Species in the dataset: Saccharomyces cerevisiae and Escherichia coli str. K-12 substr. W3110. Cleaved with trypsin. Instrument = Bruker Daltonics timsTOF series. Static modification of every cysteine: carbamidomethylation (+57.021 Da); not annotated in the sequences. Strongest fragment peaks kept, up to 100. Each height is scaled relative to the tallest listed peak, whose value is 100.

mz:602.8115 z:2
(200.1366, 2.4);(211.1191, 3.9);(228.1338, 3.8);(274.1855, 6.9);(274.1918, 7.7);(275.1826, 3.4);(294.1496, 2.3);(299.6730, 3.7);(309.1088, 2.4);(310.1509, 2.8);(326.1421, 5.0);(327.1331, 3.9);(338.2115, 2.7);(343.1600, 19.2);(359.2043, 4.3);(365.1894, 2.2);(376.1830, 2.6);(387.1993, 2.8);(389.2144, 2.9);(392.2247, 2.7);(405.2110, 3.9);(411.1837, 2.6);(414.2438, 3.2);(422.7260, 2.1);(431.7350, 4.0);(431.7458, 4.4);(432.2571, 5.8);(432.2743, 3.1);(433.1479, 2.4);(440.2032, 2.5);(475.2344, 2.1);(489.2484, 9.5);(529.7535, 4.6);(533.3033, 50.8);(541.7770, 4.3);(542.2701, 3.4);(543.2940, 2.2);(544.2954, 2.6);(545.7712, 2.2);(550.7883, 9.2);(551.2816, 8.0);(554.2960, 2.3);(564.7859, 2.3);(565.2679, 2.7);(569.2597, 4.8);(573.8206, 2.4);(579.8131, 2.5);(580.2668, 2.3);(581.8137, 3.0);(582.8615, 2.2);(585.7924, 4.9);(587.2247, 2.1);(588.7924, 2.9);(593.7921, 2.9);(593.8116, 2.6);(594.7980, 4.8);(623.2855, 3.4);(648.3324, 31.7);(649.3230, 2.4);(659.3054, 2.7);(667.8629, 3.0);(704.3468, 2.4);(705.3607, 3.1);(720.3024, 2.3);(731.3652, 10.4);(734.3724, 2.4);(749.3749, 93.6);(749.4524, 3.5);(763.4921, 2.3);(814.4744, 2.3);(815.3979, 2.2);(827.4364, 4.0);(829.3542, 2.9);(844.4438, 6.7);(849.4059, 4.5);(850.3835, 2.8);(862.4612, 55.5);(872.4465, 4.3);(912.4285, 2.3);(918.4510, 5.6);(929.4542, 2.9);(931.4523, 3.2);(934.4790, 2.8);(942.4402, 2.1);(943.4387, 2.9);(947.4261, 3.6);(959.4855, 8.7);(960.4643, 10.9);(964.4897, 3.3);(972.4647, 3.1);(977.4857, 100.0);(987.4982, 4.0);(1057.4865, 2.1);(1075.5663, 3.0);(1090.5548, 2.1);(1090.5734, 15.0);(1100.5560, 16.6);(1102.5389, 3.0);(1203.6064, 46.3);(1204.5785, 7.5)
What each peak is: [(200.1366, "a2"), (228.1338, "b2"), (343.1600, "b3"), (387.1993, "int TRE"), (414.2438, "y3-H2O"), (422.7260, "y7-H2O^2"), (431.7350, "y7^2"), (432.2571, "y3"), (489.2484, "y8^2"), (529.7535, "b9^2"), (533.3033, "y4"), (593.8116, "precursor-H2O^2"), (648.3324, "y5"), (731.3652, "y6-H2O"), (749.3749, "y6"), (844.4438, "y7-H2O"), (862.4612, "y7"), (959.4855, "y8-H2O"), (960.4643, "y8-NH3"), (977.4857, "y8"), (1090.5734, "y9")]
Best candidate: NLDITDTREK
Assignment confidence: 99%
Mods: none; Error: -0.9 ppm; Share of listed intensity explained: 58%; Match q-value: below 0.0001; Protein: Argininosuccinate synthase (argG, Q8X9M0); Species: Escherichia coli; Measured neutral mass: 1203.608 Da